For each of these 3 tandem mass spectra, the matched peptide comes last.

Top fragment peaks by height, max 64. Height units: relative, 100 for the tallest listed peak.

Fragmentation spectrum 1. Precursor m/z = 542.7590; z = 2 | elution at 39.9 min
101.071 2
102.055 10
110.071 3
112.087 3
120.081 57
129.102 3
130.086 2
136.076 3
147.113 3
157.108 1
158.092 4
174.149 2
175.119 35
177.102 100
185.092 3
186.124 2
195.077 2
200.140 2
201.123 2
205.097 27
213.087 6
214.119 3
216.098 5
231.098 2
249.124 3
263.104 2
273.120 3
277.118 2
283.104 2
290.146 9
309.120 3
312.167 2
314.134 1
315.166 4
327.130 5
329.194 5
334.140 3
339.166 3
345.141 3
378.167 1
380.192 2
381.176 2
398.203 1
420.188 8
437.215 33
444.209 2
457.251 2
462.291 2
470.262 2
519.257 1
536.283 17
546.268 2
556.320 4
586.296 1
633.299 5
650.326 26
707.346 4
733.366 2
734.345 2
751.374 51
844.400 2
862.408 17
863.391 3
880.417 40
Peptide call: GFETNVFDR, 0.99
Theoretical neutral mass: 1083.4985 Da
Protein: Low-density lipoprotein receptor-related protein 2 (LRP2, P98164)
Residues the ladder does not order: G1-F2
Peaks accounted for: y1 = 175.119 | y2 = 290.146 | y3 = 437.215 | y4 = 536.283 | y5 = 650.326 | y6 = 751.374 | y7 = 880.417 | b2 = 205.097 | b3 = 334.140 | y1-H2O = 157.108 | y1-NH3 = 158.092 | y2-NH3 = 273.120 | y3-NH3 = 420.188 | y4-NH3 = 519.257 | y5-NH3 = 633.299 | y6-H2O = 733.366 | y6-NH3 = 734.345 | y7-H2O = 862.408 | y7-NH3 = 863.391 | a2 = 177.102 | NV-CO internal = 186.124 | ET-H2O internal = 213.087 | NV internal = 214.119 | TN internal = 216.098 | ET internal = 231.098 | FE-CO internal = 249.124 | FD internal = 263.104 | FE internal = 277.118 | TNV internal = 315.166 | ETN-H2O internal = 327.130 | ETN internal = 345.141 | FET internal = 378.167 | ETNV internal = 444.209 | imm E = 102.055 | imm R-NH3 = 112.087 | imm F = 120.081

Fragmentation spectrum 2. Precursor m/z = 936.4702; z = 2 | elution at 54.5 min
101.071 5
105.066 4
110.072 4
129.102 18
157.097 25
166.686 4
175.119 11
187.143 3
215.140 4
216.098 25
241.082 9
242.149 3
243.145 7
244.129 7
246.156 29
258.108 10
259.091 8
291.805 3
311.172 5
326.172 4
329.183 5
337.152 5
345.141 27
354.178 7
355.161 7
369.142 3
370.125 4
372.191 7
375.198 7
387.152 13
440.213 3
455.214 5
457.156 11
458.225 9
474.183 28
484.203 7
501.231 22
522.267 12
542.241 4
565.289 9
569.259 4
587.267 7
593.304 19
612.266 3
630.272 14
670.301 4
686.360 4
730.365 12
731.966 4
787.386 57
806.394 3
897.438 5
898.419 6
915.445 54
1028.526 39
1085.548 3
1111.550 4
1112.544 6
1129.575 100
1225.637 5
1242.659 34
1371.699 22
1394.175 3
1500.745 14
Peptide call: [+43.0058]-LSQEEITLQGHAFEAR, 0.99
Theoretical neutral mass: 1870.9173 Da
Protein: Methylcrotonoyl-CoA carboxylase subunit alpha, mitochondrial (MCCC1, Q96RQ3)
Residues the ladder does not order: none
Peaks accounted for: y1 = 175.119 | y2 = 246.156 | y3 = 375.198 | y4 = 522.267 | y5 = 593.304 | y6 = 730.365 | y7 = 787.386 | y8 = 915.445 | y8++ = 458.225 | y9 = 1028.526 | y10 = 1129.575 | y10++ = 565.289 | y11 = 1242.659 | y12 = 1371.699 | y12++ = 686.360 | y13 = 1500.745 | b1 = 157.097 | b2 = 244.129 | b3 = 372.191 | b4 = 501.231 | b5 = 630.272 | b9 = 1085.548 | y8-H2O = 897.438 | y8-NH3 = 898.419 | y10-NH3 = 1112.544 | y11-NH3 = 1225.637 | y14-NH3++ = 806.394 | b3-H2O = 354.178 | b3-NH3 = 355.161 | b4-NH3 = 484.203 | b5-H2O = 612.266 | a1 = 129.102 | IT-CO internal = 187.143 | IT internal = 215.140 | SQ internal = 216.098 | EE-H2O internal = 241.082 | LQ internal = 242.149 | QE internal = 258.108 | EE internal = 259.091 | SQE internal = 345.141 | QEE-H2O internal = 369.142 | QEE internal = 387.152 | SQEE internal = 474.183 | imm Q = 101.071 | imm H = 110.072

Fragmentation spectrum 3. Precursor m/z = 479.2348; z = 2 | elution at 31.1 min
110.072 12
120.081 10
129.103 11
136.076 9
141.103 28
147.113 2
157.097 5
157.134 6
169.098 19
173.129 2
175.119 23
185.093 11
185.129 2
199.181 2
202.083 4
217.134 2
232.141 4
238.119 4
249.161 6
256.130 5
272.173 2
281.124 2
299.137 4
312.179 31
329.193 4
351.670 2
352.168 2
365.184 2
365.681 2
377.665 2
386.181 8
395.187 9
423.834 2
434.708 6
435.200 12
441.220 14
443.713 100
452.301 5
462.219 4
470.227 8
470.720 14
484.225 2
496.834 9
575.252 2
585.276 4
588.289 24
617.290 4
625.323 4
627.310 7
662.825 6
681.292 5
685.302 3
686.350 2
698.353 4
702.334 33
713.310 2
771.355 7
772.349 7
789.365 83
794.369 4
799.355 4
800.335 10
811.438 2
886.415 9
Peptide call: APSNFEHR, 0.99
Theoretical neutral mass: 956.4464 Da
Protein: Serine/threonine-protein kinase PAK 4 (PAK4, O96013)
Residues the ladder does not order: none
Peaks accounted for: y1 = 175.119 | y2 = 312.179 | y3 = 441.220 | y4 = 588.289 | y5 = 702.334 | y5++ = 351.670 | y6 = 789.365 | y6++ = 395.187 | y7 = 886.415 | y7++ = 443.713 | b2 = 169.098 | b3 = 256.130 | y5-NH3 = 685.302 | y6-H2O = 771.355 | y6-H2O++ = 386.181 | y7-H2O++ = 434.708 | y7-NH3++ = 435.200 | b3-H2O = 238.119 | a2 = 141.103 | precursor-H2O++ = 470.227 | precursor-NH3++ = 470.720 | PS-CO internal = 157.097 | PS internal = 185.093 | SN internal = 202.083 | PSN-H2O internal = 281.124 | PSN internal = 299.137 | PSNFE internal = 575.252 | imm H = 110.072 | imm F = 120.081

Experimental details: This sample is of Homo sapiens origin. Peptide fragmentation: HCD.